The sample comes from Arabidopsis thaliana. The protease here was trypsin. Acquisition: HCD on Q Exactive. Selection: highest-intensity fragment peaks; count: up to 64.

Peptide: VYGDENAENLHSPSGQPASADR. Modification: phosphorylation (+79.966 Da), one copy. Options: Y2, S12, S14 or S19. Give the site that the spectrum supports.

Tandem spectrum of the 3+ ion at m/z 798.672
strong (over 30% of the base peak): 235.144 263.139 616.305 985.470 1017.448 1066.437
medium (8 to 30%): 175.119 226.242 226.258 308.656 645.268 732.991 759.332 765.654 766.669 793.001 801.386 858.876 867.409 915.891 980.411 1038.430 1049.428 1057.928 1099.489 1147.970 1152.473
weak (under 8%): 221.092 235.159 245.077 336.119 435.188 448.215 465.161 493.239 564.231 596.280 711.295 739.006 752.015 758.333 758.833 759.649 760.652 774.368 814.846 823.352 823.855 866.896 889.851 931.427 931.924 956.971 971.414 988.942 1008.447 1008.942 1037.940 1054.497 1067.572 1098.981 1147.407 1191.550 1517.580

S12 is the modified position, so the peptide reads VYGDENAENLHS[Phospho]PSGQPASADR. There is a fit between y10++ at 493.239 and y10+ at 985.470 and S12, and none between y10++ at 493.239 and y10+ at 985.470 and S14. A modification at S12 accounts for y6++ at 308.656, y6+ at 616.305 and y10+ at 985.470, whereas one at S19 does not. Looking at b2+ at 263.139, y18++ at 980.411 and y20++ at 1066.437, the match is with S12, not with Y2.

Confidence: firm, 99%
Assignments: y1+ = 175.119; internal YG = 221.092; a2+ = 235.144; internal DE = 245.077; b2+ = 263.139; y6++ = 308.656; internal YGD = 336.119; b4+ = 435.188; y4+ = 448.215; internal YGDE = 465.161; y10++ = 493.239; b5+ = 564.231; y12-H3PO4++ = 596.280; y6+ = 616.305; y12++ = 645.268; y20+++ = 711.295; y14++ = 758.833; y14++ M+1 = 759.332; y21+++ = 765.654; y15-H3PO4++ = 774.368; p-NH3+++ = 793.001; y8+ = 801.386; y15-NH3++ = 814.846; y15++ = 823.352; y15++ M+1 = 823.855; y16++ = 858.876; y17-H3PO4++ = 866.896; b16++ = 889.851; y17++ = 915.891; y18-H3PO4++ = 931.427; y18-H3PO4++ M+1 = 931.924; y18-H2O++ = 971.414; y18++ = 980.411; y10+ = 985.470; y19-H3PO4++ = 988.942; y20-H3PO4++ = 1017.448; y11-H3PO4+ = 1054.497; y20-NH3++ = 1057.928; y20++ = 1066.437; y21-H3PO4++ = 1098.981; y21-H3PO4++ M+1 = 1099.489; y21++ = 1147.970; y11+ = 1152.473; y12-H3PO4+ = 1191.550